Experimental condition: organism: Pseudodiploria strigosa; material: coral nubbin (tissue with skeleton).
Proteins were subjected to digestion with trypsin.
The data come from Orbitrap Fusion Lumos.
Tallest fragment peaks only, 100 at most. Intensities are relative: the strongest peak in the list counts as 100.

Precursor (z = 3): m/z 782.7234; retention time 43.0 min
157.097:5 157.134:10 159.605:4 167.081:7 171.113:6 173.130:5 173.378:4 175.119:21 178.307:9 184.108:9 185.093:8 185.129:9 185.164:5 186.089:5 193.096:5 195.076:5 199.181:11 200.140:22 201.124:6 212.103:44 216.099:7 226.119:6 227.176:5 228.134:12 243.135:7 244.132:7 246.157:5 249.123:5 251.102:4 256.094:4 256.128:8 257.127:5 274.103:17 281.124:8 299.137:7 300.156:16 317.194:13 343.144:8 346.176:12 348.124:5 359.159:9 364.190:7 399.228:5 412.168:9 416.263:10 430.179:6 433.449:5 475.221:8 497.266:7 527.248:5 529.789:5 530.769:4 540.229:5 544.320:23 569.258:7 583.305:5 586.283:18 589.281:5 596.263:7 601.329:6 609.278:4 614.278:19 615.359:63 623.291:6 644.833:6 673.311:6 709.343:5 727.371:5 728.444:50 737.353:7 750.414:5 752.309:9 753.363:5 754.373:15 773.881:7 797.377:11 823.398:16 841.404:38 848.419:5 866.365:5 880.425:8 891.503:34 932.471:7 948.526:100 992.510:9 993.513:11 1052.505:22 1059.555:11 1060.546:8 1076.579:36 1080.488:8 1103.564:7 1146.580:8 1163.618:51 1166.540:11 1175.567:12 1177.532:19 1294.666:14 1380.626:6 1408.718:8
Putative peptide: NIKDDPASPNMSQGYLAQVAAR
ID confidence: firm
Alternative assignments: none
Modified residues: none; Calculated mass: 2345.1434 Da; Mass error: +2.1 ppm; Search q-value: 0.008; Specificity: one end was not made by the enzyme; Residues the ladder does not order: N1-I2, K3-D5, P6-A7
Identified fragments:
internal-SP-CO 157.097
internal-LA-CO 157.134
internal-SP-H2O 167.081
internal-VA 171.113
y1 175.119
internal-PN-CO 184.108
internal-SP 185.093
internal-LA 185.129
internal-QG 186.089
a2 200.140
internal-PN 212.103
internal-SQ 216.099
b2 228.134
internal-KD 244.132
y2 246.157
internal-PAS 256.128
internal-SPN-H2O 281.124
internal-SPN 299.137
y3 317.194
internal-PNM 343.144
internal-KDD 359.159
y4 416.263
internal-SPNM 430.179
y5 544.320
b5-NH3 569.258
b5 586.283
y6 615.359
y7 728.444
b7-NH3 737.353
b7 754.373
b8-H2O 823.398
b8 841.404
y8 891.503
y9 948.526
b10 1052.505
y10-NH3 1059.555
y10 1076.579
y11-NH3 1146.580
y11 1163.618
y12 1294.666
b13-H2O 1380.626
y13 1408.718